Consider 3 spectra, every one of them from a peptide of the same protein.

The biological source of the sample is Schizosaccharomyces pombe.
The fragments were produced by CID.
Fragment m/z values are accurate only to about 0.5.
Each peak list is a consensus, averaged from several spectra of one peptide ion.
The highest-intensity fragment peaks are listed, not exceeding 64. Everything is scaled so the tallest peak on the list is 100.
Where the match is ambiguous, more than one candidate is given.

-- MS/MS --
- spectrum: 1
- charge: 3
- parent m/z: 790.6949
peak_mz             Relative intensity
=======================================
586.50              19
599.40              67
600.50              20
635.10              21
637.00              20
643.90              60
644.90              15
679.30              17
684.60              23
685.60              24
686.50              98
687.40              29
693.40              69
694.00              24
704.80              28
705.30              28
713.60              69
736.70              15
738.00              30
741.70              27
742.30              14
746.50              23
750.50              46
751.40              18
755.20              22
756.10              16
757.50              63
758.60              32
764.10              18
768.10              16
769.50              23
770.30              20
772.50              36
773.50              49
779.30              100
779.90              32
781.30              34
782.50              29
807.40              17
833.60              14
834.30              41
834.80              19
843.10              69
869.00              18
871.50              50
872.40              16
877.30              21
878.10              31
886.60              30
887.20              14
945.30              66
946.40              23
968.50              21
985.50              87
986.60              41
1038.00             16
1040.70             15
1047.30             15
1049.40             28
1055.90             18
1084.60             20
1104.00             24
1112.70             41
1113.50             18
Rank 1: IC[Carbamidomethyl]ASHNM[Oxidation]DPEDVNNASPELLK, probability 0.99
Peaks accounted for: 599.40 [y5], 686.50 [y6 +S], 757.50 [y7 +A], 871.50 [y8 +N], 985.50 [y9 +N], 1084.60 [y10 +V], 713.60 [y13(2+) +PED], 945.30 [b8], 586.50 [b10(2+) +PE], 643.90 [b11(2+) +D], 693.40 [b12(2+) +V], 750.50 [b13(2+) +N], 807.40 [b14(2+) +N], 843.10 [b15(2+) +A], 886.60 [b16(2+) +S], 1055.90 [b19(2+) +PEL], 1112.70 [b20(2+) +L], 968.50 [y9-NH3], 687.40 [y6 isotope], 758.60 [y7 isotope], 872.40 [y8 isotope], 946.40 [b8 isotope], 986.60 [y9 isotope]

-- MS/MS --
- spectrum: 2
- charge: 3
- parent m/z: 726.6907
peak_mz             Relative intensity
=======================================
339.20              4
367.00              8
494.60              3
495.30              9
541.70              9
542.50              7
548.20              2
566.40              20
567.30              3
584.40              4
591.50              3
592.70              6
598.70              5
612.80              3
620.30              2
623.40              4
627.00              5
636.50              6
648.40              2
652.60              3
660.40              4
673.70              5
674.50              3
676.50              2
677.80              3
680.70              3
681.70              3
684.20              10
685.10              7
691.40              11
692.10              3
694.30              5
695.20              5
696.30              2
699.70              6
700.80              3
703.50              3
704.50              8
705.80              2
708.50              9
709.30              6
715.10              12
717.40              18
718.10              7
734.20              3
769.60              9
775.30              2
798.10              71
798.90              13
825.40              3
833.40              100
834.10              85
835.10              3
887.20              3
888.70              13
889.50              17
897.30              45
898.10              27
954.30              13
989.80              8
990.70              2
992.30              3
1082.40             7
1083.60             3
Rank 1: EAALQAGAVDAVPSDHWAQGGK, probability 0.99
Peaks accounted for: 1082.40 [y10], 541.70 [y10(2+)], 591.50 [y11(2+) +V], 627.00 [y12(2+) +A], 769.60 [y15(2+) +AVD], 798.10 [y16(2+) +G], 833.40 [y17(2+) +A], 897.30 [y18(2+) +Q], 954.30 [y19(2+) +L], 584.40 [b6], 888.70 [y18-H2O(2+)], 495.30 [b5-H2O], 566.40 [b6-H2O], 1083.60 [y10 isotope]

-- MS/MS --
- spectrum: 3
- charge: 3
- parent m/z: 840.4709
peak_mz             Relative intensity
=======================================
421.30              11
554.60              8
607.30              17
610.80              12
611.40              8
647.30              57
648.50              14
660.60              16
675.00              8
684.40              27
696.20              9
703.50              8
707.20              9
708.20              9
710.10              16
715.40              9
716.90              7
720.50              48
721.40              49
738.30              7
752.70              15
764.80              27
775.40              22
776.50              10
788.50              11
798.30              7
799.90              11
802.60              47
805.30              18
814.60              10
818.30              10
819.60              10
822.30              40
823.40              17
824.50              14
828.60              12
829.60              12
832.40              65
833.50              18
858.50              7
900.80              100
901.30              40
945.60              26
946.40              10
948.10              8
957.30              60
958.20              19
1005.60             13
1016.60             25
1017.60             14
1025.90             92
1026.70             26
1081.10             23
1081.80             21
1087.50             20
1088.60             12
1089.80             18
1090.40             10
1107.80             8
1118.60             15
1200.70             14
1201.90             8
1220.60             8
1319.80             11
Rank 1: DLIQHISNADLVIAALGKPEFVR, probability 0.99
Peaks accounted for: 421.30 [y3 +FVR], 647.30 [y5 +PE], 775.40 [y6 +K], 832.40 [y7 +G], 945.60 [y8 +L], 1016.60 [y9 +A], 1087.50 [y10 +A], 1200.70 [y11 +I], 707.20 [y13(2+) +LV], 799.90 [y15(2+) +AD], 900.80 [y17(2+) +SN], 957.30 [y18(2+) +I], 1025.90 [y19(2+) +H], 1089.80 [y20(2+) +Q], 607.30 [b5], 720.50 [b6 +I], 1220.60 [b11], 610.80 [b11(2+)], 1319.80 [b12 +V], 660.60 [b12(2+)], 716.90 [b13(2+) +I], 752.70 [b14(2+) +A], 948.10 [y18-H2O(2+)], 764.80 [y14(2+) or y21(3+)], 776.50 [y6 isotope], 833.50 [y7 isotope], 946.40 [y8 isotope], 1017.60 [y9 isotope], 1088.60 [y10 isotope]

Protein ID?
C-1-tetrahydrofolate synthase, mitochondrial (ade9, O43007).

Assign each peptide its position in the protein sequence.
DLIQHISNADLVIAALGKPEFVR (231-253), ICASHNMDPEDVNNASPELLK (524-544), EAALQAGAVDAVPSDHWAQGGK (808-829).

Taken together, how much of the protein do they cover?
7%, that is 66 of 972 residues.